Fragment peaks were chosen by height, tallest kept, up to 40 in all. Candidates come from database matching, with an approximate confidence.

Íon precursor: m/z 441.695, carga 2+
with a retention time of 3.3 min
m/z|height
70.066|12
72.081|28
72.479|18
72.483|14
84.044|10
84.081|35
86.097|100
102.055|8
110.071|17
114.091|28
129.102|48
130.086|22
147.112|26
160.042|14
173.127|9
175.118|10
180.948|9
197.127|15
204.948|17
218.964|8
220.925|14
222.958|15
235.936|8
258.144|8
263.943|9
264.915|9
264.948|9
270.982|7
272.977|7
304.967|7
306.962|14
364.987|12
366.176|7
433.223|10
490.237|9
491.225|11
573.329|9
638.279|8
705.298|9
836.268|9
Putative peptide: LSDM[+15.9949]TGDK (prob. 60%)
Precursor neutral mass: 881.375 Da
Marked peaks: 147.112 y1, 129.102 y1-H2O, 130.086 y1-NH3, 173.127 a2, 84.081 imm K-NH3, 86.097 imm L/I

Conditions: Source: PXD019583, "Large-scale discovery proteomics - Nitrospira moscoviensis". Taxon: Nitrospira moscoviensis. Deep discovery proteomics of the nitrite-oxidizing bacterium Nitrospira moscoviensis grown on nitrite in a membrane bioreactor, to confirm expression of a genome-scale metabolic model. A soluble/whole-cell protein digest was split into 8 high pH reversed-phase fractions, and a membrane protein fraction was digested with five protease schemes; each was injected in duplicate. Sample details: run type: fraction series; strain: M-1; genome: NZ_CP011801.1; material: cells; medium: NOB mineral salts medium with nitrite; setting: membrane bioreactor, steady state; extract: soluble protein fraction, high pH reversed-phase fractionated; fraction: high pH fraction 1. The proteins were cleaved with trypsin. The mass spectrometer used for acquisition was Q Exactive.